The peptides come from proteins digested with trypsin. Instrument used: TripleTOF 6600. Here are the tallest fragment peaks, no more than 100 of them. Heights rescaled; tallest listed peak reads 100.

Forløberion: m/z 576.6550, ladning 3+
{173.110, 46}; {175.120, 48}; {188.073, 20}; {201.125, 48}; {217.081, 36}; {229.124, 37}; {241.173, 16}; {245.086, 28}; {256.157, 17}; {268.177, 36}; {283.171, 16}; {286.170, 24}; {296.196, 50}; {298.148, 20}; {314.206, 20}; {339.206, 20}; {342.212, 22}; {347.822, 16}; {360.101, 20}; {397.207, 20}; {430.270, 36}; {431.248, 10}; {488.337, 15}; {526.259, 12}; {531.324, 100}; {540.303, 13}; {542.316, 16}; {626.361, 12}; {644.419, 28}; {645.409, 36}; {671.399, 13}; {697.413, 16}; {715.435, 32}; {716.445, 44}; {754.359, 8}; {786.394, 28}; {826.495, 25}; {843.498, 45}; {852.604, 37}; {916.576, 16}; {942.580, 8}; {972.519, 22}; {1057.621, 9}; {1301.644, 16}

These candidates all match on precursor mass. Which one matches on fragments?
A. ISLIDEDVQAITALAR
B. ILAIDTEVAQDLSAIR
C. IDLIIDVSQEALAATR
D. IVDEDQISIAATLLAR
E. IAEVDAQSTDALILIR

Option A, ISLIDEDVQAITALAR.

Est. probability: 0.99
Peak assignments:
175.120  y_1
201.125  b_2
296.196  b_3-H2O
314.206  b_3
342.212  y_3-NH3
360.101  int(DED)
430.270  y_4
531.324  y_5
542.316  b_5
644.419  y_6
715.435  y_7
786.394  b_7
843.498  y_8
942.580  y_9
1301.644  y_12